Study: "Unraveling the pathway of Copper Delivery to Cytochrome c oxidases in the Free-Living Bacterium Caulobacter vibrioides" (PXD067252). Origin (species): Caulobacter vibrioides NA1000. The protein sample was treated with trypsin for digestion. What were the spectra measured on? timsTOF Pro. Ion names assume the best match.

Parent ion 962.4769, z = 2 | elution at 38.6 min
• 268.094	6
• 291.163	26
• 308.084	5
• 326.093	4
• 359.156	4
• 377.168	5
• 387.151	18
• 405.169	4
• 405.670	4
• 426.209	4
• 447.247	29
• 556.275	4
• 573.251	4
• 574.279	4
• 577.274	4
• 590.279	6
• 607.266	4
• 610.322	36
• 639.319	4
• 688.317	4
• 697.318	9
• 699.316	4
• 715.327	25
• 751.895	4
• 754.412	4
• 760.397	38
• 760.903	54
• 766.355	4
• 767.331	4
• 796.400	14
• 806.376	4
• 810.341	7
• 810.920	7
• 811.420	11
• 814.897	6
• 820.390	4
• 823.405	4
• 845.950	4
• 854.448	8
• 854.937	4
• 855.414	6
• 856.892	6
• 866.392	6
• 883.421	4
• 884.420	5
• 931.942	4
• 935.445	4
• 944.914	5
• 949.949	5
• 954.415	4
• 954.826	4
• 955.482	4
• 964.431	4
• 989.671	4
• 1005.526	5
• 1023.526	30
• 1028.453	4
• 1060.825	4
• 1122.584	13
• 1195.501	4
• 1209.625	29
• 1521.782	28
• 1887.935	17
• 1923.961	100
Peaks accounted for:
760.90,y14²⁺ 13C
760.40,y14²⁺
610.32,y6
1023.53,y9
1209.63,y11
291.16,y3
715.33,b7
387.15,b4-H2O
796.40,y7
1122.58,y10
811.42,y15²⁺ 13C
697.32,b7-H2O
854.45,y16²⁺
810.92,y15²⁺
377.17,a4
884.42,b9-H2O 13C
1005.53,y9-H2O
883.42,b9-H2O
405.17,b4
577.27,internal QVWY
751.90,y14-NH3²⁺
Match: DTSTPNVSVQVWYGVGSK - 99%
Modifications: none
Elemental formula: C85H130N22O29
Monoisotopic mass: 1922.9374 Da
Mass error: +1.0 ppm
Explained intensity: 50%
Bonds covered: 9 of 17
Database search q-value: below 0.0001
From protein: Peptidase, M16 family (CCNA_03699, A0A0H3CC94)
Observed mass: 1922.939 Da
Order taken from the database: D1-T2, P5-V7, Q10-V11, Y13-V15, G16-K18